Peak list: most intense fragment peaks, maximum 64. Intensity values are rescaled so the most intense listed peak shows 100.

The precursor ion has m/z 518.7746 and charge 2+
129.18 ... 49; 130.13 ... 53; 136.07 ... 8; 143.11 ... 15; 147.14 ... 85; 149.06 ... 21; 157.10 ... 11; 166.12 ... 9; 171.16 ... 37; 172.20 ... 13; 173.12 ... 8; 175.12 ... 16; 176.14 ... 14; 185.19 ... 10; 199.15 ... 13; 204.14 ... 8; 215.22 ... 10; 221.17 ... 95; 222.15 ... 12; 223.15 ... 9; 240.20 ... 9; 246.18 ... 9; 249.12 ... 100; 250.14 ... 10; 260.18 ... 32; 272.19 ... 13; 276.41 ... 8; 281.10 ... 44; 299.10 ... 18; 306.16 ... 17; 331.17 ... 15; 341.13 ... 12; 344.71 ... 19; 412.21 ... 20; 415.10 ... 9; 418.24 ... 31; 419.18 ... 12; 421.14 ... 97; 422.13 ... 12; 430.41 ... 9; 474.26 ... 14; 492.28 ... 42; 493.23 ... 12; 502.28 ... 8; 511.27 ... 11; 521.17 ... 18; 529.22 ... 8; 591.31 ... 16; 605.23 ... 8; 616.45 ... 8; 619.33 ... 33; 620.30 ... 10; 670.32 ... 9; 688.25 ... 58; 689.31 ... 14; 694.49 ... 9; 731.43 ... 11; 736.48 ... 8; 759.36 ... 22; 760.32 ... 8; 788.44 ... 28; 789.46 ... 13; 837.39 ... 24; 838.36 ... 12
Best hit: [Ammonia-loss]-QHGDVVSAIK, probability 0.99
Modifications: ammonia loss on the N-terminus; Molecular formula: C45H73N13O15; Explained intensity: 51%; Bond coverage: 7 of 9; Protein match: Na(+)/H(+) exchange regulatory cofactor NHE-RF1 (Nherf1, P70441); Position in protein: 206-215; Organism: Mus musculus; Stretches of unproven order: Q1-H2
Labelled peaks: 147.14 [y1], 260.18 [y2], 331.17 [y3], 418.24 [y4], 616.45 [y6], 731.43 [y7], 788.44 [y8], 249.12 [b2], 306.16 [b3], 421.14 [b4], 619.33 [b6], 129.18 [y1-H2O], 130.13 [y1-NH3], 502.28 [b5-H2O], 759.36 [b8-H2O], 221.17 [a2], 422.13 [b4 isotope], 620.30 [b6 isotope], 789.46 [y8 isotope]

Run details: Sampled organism(s): Mus musculus. Conditions of this sample: material: spinal cord lysate; extract: SDS-PAGE gel slice, in-gel trypsin digest. Instrument of acquisition: Orbitrap Fusion Lumos. Fragment masses are of low resolution, good to about 0.5 m/z.